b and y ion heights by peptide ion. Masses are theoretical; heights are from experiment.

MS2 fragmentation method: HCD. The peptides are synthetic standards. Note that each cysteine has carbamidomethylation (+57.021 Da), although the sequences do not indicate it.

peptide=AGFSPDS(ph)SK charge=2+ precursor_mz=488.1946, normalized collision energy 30
129.066 20 b2
147.113 30 y1
234.145 3 y2
276.134 35 b3
307.115 13 y5 2+
363.166 21 b4
401.143 6 y3
460.219 8 b5
516.170 9 y4
613.223 100 y5
700.255 61 y6
847.323 13 y7
904.345 16 y8

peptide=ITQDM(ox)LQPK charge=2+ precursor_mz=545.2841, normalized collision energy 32
147.113 8 y1
215.139 38 b2
244.166 100 y2
372.224 13 y3
438.218 15 y7 2+
458.225 3 b4
485.308 10 y4
488.742 32 y8 2+
605.260 8 b5
718.344 3 b6
747.371 65 y6
846.403 3 b7
875.429 64 y7
976.477 44 y8

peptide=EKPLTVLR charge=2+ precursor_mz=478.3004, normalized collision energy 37
175.119 10 y1
258.145 1 b2
288.203 3 y2
349.732 9 y6 2+
387.271 4 y3
488.319 29 y4
601.403 20 y5
698.456 100 y6

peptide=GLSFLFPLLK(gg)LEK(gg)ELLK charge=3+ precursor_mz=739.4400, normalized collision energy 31
147.113 13 y1
171.113 21 b2
187.144 1 y3 2+
258.145 13 b3
260.197 9 y2
373.281 5 y3
502.324 5 y4
614.867 5 y8 2+
615.866 1 b10 2+
665.366 1 b6
671.409 9 y9 2+
672.408 2 b11 2+
727.951 5 y10 2+
744.461 8 y5
776.477 100 y11 2+
850.011 52 y12 2+
873.504 11 y6
875.503 1 b8
906.553 13 y13 2+
980.088 4 y14 2+
986.588 15 y7
988.587 2 b9
1023.604 8 y15 2+
1228.726 10 y8
1230.724 2 b10
1341.810 6 y9
1454.894 2 y10
1551.947 10 y11

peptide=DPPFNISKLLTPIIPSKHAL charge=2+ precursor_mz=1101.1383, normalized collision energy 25
340.198 3 y3
652.378 8 y6
975.599 5 y9
995.098 3 y18 2+
1035.591 4 b19 2+
1043.625 100 y19 2+
1076.646 1 y10
1226.678 3 b11

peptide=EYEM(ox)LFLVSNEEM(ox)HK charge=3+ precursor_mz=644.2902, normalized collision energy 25
147.113 6 y1
293.113 7 b2
402.171 7 y6 2+
445.687 25 y7 2+
495.221 29 y8 2+
551.763 47 y9 2+
560.250 7 y4
625.298 100 y10 2+
681.840 74 y11 2+
689.292 7 y5
755.357 54 y12 2+
803.335 13 y6
819.879 57 y13 2+
829.344 3 b6
890.367 38 y7
901.410 4 y14 2+
942.428 3 b7
989.436 16 y8
1102.520 8 y9